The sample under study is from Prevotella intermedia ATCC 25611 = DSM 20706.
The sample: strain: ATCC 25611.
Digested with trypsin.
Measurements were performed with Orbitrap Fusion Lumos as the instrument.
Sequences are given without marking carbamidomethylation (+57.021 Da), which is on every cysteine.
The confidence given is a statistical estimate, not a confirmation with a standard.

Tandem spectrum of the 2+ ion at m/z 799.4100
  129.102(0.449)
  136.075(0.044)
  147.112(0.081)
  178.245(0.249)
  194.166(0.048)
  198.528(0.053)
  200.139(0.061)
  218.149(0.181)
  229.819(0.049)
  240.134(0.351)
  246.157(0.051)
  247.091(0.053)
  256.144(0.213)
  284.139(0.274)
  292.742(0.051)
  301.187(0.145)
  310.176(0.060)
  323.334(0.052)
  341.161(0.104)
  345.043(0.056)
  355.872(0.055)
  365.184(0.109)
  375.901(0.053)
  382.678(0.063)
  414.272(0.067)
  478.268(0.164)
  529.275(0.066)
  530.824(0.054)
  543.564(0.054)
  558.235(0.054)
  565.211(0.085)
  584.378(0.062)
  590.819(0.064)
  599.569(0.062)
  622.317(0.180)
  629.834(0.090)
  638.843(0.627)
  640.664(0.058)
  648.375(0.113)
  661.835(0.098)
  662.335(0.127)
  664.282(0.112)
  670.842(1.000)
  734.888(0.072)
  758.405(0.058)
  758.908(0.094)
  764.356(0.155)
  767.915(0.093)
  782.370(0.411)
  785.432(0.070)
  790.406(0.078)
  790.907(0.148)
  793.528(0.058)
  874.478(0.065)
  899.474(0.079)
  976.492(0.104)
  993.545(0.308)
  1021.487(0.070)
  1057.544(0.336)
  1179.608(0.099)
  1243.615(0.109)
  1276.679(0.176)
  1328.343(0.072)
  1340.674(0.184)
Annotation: y1-H2O (129.102) | y1 (147.112) | y2-H2O (200.139) | y2 (218.149) | b2-H2O (240.134) | int. PW-CO (256.144) | int. PW (284.139) | y3-CH4SO (301.187) | int. PWG (341.161) | y3 (365.184) | y4-CH4SO (414.272) | y4 (478.268) | y10^2 (529.275) | y6-CH4SO (584.378) | y11^2 (622.317) | y12-CH4SO^2 (638.843) | y6 (648.375) | y12-H2O^2 (661.835) | y12-H2O^2 13C (662.335) | y12^2 (670.842) | y13^2 (734.888) | y7 (785.432) | prec-H2O^2 (790.406) | prec-H2O^2 13C (790.907) | y8 (899.474) | y10-CH4SO (993.545) | b9 (1021.487) | y10 (1057.544) | y11 (1243.615) | y12-CH4SO (1276.679) | y12 (1340.674)
Ranked matches:
1. EKPWGTNHAVLM(+15.99)AK | 99%
Intensity explained: 69%; Bond coverage: 12 of 13; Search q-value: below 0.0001